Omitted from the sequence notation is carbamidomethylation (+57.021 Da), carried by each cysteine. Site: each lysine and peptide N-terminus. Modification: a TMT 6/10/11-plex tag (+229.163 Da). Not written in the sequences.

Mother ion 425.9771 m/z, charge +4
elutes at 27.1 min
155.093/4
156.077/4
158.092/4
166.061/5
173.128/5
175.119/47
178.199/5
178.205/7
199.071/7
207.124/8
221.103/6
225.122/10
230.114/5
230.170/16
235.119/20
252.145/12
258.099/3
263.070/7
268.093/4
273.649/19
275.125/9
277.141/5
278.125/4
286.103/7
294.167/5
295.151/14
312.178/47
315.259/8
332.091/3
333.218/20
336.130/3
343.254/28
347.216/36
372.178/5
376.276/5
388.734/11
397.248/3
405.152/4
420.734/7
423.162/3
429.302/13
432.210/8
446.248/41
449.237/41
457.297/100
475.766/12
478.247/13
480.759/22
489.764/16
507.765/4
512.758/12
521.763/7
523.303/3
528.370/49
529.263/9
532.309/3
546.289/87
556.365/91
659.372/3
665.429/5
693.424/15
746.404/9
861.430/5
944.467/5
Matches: {"LNVHM(+15.99)DSIPHHR": "99%"}
Calculated monoisotopic mass: 1699.8779 Da
Error: +0.8 ppm
Intensity explained: 76%
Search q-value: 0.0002
Stretches of unproven order: none
Fragment matches:
y1 175.119
y2 312.178
y3 449.237
y3²⁺ 225.122
y4 546.289
y4²⁺ 273.649
y5 659.372
y6 746.404
y7 861.430
b1 343.254
b2 457.297
b3 556.365
b4 693.424
b4²⁺ 347.216
b5²⁺ 420.734
b6²⁺ 478.247
b7²⁺ 521.763
y1-NH3 158.092
y2-H2O 294.167
y2-NH3 295.151
y3-NH3 432.210
y4-NH3 529.263
y8-CH4SO 944.467
b7-H2O²⁺ 512.758
a1 315.259
a2 429.302
a3 528.370
a4 665.429
internal-PH-CO 207.124
internal-PH 235.119
internal-M(+15.99)D 263.070
internal-HH 275.125
internal-PHH 372.178
whole tag 230.170

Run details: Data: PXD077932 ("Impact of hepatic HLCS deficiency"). The analysed material came from Mus musculus. Experimental condition: run type: fraction series; material: liver; genotype: Hlcs floxed; time: 24 h fasted; tmt mix: eGFP-injected control and iCre-injected Hlcs liver knockout; fraction: 13. The digest was prepared with trypsin. Which instrument and fragmentation? Orbitrap Fusion Lumos and HCD.